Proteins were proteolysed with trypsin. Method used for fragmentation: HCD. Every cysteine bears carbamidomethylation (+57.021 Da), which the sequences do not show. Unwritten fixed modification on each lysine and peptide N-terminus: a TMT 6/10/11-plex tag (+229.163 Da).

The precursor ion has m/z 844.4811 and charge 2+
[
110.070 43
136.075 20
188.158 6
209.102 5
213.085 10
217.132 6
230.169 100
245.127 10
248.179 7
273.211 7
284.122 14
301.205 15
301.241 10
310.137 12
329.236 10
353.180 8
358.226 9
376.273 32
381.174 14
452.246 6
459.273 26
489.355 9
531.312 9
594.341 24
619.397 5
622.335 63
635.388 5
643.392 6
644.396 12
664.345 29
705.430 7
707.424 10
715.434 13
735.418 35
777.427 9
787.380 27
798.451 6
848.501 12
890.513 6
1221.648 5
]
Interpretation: VYGDIIYTSAK, probability 99%
Elemental formula: C73[13C]8H128N14[15N]2O22
Share of listed intensity explained: 35%
Cleavages seen: 6 of 10
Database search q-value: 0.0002
Order taken from the database: Y2-D4, T8-A10
Fragment ions:
Y immonium 136.075
tag ion 230.169
a1 301.241
b1 329.236
y1 376.273
b3-H2O 531.312
y4 635.388
b4 664.345
b5 777.427
y5 798.451
b6 890.513